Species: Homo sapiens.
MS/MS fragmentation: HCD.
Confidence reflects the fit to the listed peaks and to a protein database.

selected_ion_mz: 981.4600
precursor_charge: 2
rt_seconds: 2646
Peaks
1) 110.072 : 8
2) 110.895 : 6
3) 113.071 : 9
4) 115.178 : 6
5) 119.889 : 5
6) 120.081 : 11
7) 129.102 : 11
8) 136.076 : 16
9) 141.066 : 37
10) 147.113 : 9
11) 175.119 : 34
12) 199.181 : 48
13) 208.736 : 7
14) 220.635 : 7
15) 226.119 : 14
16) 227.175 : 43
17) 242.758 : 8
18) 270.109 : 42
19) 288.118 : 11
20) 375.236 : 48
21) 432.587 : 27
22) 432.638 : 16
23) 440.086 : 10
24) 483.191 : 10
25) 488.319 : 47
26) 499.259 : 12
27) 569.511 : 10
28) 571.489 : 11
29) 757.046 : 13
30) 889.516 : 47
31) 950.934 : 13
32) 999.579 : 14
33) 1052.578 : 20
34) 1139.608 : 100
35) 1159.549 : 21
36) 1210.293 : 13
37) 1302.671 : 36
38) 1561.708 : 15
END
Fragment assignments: {"imm(Y)": 136.076, "y1": 175.119, "int(IL-CO)": 199.181, "int(IL)": 227.175, "y3": 375.236, "y4": 488.319, "y8": 889.516, "y9": 1052.578, "y10": 1139.608, "y11": 1302.671}
Top candidate: [Acetyl]-TEIC[Carbamidomethyl]NYSYSSNILSIR, 0.90
Elemental formula: C84H132N22O30S
Theoretical neutral mass: 1960.9200 Da
Mass error: -7.4 ppm
Explained intensity: 54%
Protein: WD repeat domain phosphoinositide-interacting protein 1 (WIPI1, Q5MNZ9)
Species: Homo sapiens
Measured neutral mass: 1960.905 Da
Stretches of unproven order: T1-N5, S9-I12, S14-I15